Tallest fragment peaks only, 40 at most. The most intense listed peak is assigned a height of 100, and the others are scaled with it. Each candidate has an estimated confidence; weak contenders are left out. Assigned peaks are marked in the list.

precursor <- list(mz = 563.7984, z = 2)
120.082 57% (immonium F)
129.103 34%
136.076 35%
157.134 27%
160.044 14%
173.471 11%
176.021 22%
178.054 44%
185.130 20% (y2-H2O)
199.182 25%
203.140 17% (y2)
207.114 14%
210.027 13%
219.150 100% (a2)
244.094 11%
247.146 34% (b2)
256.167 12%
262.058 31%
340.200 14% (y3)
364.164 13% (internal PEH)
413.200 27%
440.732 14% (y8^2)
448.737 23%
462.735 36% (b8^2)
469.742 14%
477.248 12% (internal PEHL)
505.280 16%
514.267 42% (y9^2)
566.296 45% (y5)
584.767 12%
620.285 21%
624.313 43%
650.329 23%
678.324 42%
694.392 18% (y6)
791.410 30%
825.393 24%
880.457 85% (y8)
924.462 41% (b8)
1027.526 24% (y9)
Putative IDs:
  VFGEKPEHLA: 99%
Modifications: none
Share of listed intensity explained: 50%
Cleavages seen: 6 of 9
Protein match: 3-oxoacyl-[acyl-carrier-protein] synthase 2 (fabF, Q1Q2X4)
Protein positions: 314-323

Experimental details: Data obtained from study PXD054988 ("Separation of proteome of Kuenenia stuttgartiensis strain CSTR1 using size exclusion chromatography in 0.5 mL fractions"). The sample was taken from Candidatus Kuenenia stuttgartensis. Conditions of this sample: run type: fraction series; strain: CSTR1; material: cell extract; extract: size exclusion fraction F17 (0.5 mL); fraction: F17. enzyme=trypsin. Acquisition: HCD on Orbitrap Fusion.